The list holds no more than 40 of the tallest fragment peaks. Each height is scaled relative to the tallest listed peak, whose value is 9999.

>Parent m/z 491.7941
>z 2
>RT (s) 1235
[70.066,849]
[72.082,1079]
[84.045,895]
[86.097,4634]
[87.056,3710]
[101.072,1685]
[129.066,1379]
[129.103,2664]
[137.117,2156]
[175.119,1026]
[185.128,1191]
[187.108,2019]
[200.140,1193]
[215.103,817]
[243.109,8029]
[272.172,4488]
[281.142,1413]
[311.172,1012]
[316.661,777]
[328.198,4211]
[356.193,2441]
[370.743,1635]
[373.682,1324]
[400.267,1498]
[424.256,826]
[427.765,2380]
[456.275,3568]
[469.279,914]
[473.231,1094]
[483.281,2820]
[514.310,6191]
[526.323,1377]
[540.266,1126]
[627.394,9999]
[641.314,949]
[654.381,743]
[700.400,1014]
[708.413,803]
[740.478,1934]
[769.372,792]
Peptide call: AGNILNKPR
Match confidence: almost certain
Runners-up: none in contention
Chemical formula: C42H75N15O12; Matched intensity: 72%; Bonds covered: 8 of 8; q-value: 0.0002; From protein: Coronin (coro, A0A0B4KEJ7); Residues: 415-423
Peak labels:
imm(P)	70.07
imm(L/I)	86.10
imm(N)	87.06
a(2)	101.07
b(2)	129.07
y(1)	175.12
b(3)	243.11
y(2)	272.17
a(4)	328.20
b(4)	356.19
y(6)^2	370.74
y(3)	400.27
y(7)^2	427.77
y(8)^2	456.28
b(5)	469.28
prec-NH3^2	483.28
y(4)	514.31
y(5)	627.39
y(6)	740.48

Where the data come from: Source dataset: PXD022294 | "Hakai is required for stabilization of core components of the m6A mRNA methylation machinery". Organism of origin: Drosophila melanogaster. Experimental condition: strain: S2R+; material: cells; silac mix: Hakai knockdown (heavy) vs lacZ control knockdown (light), forward. Protease: trypsin. Spectra from Q Exactive Plus, fragmentation method HCD.